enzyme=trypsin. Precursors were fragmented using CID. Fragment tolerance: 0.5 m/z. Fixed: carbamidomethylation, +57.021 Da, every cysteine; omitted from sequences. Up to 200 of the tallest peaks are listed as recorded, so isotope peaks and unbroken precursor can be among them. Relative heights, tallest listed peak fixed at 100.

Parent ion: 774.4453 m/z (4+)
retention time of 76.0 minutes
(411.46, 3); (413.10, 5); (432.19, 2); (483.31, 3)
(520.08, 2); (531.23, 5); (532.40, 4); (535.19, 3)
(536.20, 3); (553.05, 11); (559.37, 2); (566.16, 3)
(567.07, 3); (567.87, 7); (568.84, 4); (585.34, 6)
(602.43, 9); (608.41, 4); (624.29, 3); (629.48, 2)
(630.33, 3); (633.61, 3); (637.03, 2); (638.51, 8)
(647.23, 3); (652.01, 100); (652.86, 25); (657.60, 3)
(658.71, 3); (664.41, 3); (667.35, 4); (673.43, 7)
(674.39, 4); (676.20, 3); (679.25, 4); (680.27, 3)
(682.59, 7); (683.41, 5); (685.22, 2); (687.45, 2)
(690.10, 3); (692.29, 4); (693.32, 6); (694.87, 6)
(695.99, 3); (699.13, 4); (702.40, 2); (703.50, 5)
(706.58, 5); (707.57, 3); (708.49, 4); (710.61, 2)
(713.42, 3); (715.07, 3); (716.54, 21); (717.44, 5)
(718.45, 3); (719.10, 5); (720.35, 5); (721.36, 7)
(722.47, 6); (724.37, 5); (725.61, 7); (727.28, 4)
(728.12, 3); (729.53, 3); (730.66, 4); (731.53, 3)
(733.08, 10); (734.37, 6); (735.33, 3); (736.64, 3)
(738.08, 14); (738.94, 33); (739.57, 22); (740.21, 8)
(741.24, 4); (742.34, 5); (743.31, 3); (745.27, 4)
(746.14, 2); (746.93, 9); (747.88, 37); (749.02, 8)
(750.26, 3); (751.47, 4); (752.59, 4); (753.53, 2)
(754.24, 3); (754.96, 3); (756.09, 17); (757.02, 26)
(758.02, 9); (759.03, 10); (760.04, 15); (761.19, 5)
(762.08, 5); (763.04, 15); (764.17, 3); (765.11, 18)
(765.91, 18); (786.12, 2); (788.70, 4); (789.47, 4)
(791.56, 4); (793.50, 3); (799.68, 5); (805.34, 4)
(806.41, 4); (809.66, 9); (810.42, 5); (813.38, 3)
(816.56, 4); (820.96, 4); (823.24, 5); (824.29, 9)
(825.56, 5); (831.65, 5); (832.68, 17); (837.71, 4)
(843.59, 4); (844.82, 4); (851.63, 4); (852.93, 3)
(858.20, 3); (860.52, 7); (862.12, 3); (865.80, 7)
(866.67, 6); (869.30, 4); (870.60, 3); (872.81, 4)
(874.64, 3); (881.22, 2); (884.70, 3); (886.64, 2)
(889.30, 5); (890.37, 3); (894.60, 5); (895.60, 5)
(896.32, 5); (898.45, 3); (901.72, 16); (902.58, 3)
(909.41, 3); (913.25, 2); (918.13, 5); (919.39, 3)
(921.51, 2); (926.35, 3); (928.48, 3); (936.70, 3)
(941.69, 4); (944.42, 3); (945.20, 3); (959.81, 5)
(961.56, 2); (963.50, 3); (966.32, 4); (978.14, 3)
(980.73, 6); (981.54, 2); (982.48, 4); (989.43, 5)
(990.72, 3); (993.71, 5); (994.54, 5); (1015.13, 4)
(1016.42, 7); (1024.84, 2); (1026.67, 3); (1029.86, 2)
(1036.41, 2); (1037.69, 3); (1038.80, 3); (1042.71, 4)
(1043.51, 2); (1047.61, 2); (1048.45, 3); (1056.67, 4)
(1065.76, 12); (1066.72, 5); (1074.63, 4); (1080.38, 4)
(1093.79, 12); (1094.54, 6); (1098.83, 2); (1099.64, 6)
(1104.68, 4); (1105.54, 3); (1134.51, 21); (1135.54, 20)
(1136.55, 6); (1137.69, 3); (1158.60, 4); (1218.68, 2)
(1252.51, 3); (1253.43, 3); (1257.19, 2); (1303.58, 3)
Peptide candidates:
- QAIVDKNPVVASAALVSGIHLLQANPEIVK - secure
Formula: C139H236N38O41
Monoisotopic mass: 3093.7550 Da
Precursor error: -0.9 ppm
Intensity explained: 11%
Observed mass: 3093.752 Da
Peaks accounted for: 585.34 -> y5; 716.54 -> y13^2+; 760.04 -> y14^2+; 809.66 -> y15^2+; 901.72 -> y17^2+; 1065.76 -> y21^2+; 738.94 -> b15^2+; 832.68 -> b17^2+